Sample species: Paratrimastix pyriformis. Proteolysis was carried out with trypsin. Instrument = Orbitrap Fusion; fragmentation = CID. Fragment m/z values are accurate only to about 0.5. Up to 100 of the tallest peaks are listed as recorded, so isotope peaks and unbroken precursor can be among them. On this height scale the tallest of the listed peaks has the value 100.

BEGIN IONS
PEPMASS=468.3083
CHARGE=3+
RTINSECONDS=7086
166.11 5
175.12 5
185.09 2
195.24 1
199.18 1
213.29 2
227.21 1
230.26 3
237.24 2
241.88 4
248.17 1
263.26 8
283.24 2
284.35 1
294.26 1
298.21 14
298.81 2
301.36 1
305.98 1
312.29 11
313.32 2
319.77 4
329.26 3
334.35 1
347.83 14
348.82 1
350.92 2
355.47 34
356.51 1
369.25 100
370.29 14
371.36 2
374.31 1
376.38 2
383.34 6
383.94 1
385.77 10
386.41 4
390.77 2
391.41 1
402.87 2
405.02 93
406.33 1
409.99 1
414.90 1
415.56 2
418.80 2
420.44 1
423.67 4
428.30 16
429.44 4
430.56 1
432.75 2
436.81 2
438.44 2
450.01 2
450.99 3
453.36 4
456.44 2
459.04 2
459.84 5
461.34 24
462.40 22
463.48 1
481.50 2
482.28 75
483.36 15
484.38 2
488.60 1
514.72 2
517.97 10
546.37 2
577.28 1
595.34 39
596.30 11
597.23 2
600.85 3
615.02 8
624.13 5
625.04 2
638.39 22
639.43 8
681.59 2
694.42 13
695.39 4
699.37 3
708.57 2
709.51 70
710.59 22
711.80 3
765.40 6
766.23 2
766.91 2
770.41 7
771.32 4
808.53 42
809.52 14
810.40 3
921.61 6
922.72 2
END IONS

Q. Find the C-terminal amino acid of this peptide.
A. Arginine, written R.

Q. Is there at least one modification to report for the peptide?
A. Yes. Mods: a TMT 6/10/11-plex tag on the N-terminus.

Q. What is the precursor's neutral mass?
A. 1401.903 Da, from (m/z − 1.00728) × 3.

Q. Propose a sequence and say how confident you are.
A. (+229.16)-VVPLAVLLGHR (0.99)

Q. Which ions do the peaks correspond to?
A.
y1 175.12
y3 2+ 185.09
b3 2+ 263.26
y5 2+ 298.21
y2 312.29
b1 329.26
y6 2+ 347.83
b5 2+ 355.47
y3 369.25
y3 isotope 370.29
y7 2+ 383.34
b6 2+ 405.02
b2 428.30
b2 isotope 429.44
b7 2+ 461.34
y4 482.28
y4 isotope 483.36
b8 2+ 517.97
b9 2+ 546.37
y5 595.34
y5 isotope 596.30
b10 2+ 615.02
b4 638.39
b4 isotope 639.43
y6 694.42
y6 isotope 695.39
b5 709.51
b5 isotope 710.59
y7 765.40
y7 isotope 766.23
b6 808.53
b6 isotope 809.52
b7 921.61
b7 isotope 922.72

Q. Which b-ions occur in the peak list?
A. b1, b2, b3, b4, b5, b6, b7, b8, b9 and b10.